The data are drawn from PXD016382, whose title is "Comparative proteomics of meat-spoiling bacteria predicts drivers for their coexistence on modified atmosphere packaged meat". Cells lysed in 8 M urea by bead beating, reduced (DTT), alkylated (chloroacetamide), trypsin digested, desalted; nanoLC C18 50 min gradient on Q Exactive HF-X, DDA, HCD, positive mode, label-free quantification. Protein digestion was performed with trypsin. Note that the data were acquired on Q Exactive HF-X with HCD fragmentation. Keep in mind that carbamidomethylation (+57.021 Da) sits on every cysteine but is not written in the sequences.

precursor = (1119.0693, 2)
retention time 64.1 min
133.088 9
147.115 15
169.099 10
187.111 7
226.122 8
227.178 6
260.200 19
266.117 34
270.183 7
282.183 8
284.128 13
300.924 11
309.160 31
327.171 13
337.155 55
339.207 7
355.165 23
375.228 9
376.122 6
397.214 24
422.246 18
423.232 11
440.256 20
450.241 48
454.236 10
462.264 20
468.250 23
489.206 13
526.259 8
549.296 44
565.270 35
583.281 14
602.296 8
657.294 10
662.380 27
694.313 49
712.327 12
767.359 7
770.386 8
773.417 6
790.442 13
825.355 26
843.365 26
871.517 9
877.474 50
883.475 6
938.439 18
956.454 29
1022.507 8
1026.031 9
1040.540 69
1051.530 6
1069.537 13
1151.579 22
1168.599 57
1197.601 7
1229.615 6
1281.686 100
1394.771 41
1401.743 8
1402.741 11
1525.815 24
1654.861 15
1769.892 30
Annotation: 147.115 -> y1, 260.200 -> y2, 375.228 -> y3, 462.264 -> y4, 549.296 -> y5, 662.380 -> y6, 790.442 -> y7, 877.474 -> y8, 1040.540 -> y9, 1168.599 -> y10, 1281.686 -> y11, 1394.771 -> y12, 1525.815 -> y13, 1654.861 -> y14, 1769.892 -> y15, 1026.031 -> y18(2+), 284.128 -> b3, 355.165 -> b4, 468.250 -> b5, 583.281 -> b6, 712.327 -> b7, 843.365 -> b8, 956.454 -> b9, 1069.537 -> b10, 1197.601 -> b11, 773.417 -> y7-17, 1151.579 -> y10-17, 266.117 -> b3-18, 337.155 -> b4-18, 450.241 -> b5-18, 565.270 -> b6-18, 694.313 -> b7-18, 825.355 -> b8-18, 938.439 -> b9-18, 1051.530 -> b10-18, 327.171 -> a4, 440.256 -> a5, 169.099 -> internal PA, 226.122 -> internal GPA, 227.178 -> internal IL, 282.183 -> internal PAL, 339.207 -> internal GPAL, 376.122 -> internal DEM, 397.214 -> internal PALD, 489.206 -> internal LDEM, 526.259 -> internal PALDE
Peptide: EGPALDEMILQYSQLSSDIK (99%)
PTMs: none | Chemical formula: C97H157N23O35S | Mass error: +13.7 ppm | Matched intensity: 86% | Protein: Cell division protein DivIB (divIB, A0AAW8R8M2) | Position in protein: 212-231 | Measured neutral mass: 2236.124 Da | Order taken from the database: E1-G2